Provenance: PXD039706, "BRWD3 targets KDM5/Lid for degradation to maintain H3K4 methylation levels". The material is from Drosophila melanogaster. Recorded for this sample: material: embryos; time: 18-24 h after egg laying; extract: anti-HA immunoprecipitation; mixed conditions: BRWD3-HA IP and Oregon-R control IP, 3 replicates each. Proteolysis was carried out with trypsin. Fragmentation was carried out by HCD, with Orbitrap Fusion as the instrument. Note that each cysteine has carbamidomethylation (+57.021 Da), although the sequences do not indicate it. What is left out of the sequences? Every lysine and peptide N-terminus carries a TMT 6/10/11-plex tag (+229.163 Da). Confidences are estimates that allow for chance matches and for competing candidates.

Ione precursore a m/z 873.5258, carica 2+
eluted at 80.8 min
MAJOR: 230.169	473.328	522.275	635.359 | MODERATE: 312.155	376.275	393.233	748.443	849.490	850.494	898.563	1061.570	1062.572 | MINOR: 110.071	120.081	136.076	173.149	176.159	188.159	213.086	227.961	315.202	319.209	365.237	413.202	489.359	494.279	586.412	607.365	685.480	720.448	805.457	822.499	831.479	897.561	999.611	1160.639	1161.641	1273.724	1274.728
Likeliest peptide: YELLTPN[Deamidated]VIPK
Match probability: 98%
Lower-ranked matches: none
Calculated monoisotopic mass: 1745.0381 Da | Precursor error: -0.6 ppm | Share of listed intensity explained: 80% | Measured neutral mass: 1745.037 Da | Order taken from the database: P6-N7
Peak assignments: 473.328 (y2), 230.169 (whole tag), 522.275 (b2), 635.359 (b3), 748.443 (b4), 849.490 (b5), 376.275 (y1), 1061.570 (b7), 393.233 (b1), 312.155 (int(PN[Deamidated]V)), 607.365 (a3), 213.086 (int(PN[Deamidated])), 897.561 (y6), 494.279 (a2), 1161.641 (b8 isotope), 586.412 (y3), 136.076 (Y immonium), 365.237 (a1), 685.480 (y4), 1160.639 (b8), 831.479 (b5-H2O), 720.448 (a4), 1273.724 (b9), 413.202 (int(TPN[Deamidated]V))